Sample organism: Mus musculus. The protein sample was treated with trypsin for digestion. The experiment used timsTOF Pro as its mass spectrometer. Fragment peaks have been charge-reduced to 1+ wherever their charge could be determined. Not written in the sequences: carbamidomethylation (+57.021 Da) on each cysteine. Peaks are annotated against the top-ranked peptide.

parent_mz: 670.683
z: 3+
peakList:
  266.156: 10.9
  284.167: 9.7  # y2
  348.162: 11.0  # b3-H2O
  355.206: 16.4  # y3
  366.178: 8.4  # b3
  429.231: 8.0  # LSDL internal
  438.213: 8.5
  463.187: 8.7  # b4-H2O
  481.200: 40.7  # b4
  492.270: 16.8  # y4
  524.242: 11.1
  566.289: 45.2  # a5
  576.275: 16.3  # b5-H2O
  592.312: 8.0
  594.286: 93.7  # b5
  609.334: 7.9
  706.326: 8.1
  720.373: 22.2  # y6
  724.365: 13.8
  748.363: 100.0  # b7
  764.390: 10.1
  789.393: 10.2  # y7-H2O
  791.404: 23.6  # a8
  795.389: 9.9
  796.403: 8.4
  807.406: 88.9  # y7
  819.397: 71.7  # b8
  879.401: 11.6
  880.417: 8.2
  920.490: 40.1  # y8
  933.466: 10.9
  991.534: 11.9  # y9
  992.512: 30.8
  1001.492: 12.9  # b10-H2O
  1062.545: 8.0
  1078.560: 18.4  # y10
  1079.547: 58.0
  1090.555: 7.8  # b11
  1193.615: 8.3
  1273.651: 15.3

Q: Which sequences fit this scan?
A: HLDDLPGALSALSDLHAHK
Est. probability: 0.99
Next best: none

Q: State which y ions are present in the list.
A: y2, y3, y4, y6, y7, y8, y9 and y10.

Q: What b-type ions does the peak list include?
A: b3, b4, b5, b7, b8 and b11.